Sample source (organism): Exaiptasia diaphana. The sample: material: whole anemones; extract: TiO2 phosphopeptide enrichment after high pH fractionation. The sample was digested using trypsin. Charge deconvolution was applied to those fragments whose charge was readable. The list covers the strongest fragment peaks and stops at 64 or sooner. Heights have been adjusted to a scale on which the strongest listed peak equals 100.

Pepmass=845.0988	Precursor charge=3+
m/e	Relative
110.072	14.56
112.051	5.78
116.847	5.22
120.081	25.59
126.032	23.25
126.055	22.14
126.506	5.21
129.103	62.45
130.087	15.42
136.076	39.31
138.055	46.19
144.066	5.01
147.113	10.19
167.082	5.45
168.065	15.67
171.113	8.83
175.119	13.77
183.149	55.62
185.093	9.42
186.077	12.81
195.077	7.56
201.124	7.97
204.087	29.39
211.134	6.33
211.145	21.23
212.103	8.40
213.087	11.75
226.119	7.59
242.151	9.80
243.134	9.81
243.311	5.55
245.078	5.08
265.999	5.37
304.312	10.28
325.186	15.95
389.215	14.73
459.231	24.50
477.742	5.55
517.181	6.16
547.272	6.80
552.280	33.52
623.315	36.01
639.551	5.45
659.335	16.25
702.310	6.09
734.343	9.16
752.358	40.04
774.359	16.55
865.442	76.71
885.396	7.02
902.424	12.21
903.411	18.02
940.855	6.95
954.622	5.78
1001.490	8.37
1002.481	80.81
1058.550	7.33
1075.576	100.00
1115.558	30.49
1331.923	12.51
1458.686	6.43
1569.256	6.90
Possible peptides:
#1 KSGGSLEDQ[Deamidated]VIQTNPILEAYGNAK (0.95)
Chemical formula: C109H177N29O40
Share of listed intensity explained: 65%
Bond coverage: 12 of 23
Measured neutral mass: 2532.275 Da
Fragment ions: 1075.576 (y10), 1002.481 (b10), 865.442 (y8), 129.103 (y1-H2O), 183.149 (PI-CO internal), 752.358 (y7), 136.076 (Imm-Y), 623.315 (y6), 552.280 (y5), 1115.558 (b11), 211.145 (PI internal), 903.411 (b9), 774.359 (b8), 659.335 (b7), 325.186 (NPI internal), 130.087 (y1-NH3), 389.215 (y4), 147.113 (y1), 243.134 (LE internal), 242.151 (IQ internal), 734.343 (y7-H2O), 212.103 (NP internal), 201.124 (y2-NH3), 1058.550 (y10-NH3), 885.396 (b9-H2O), 1458.686 (b14), 245.078 (ED internal)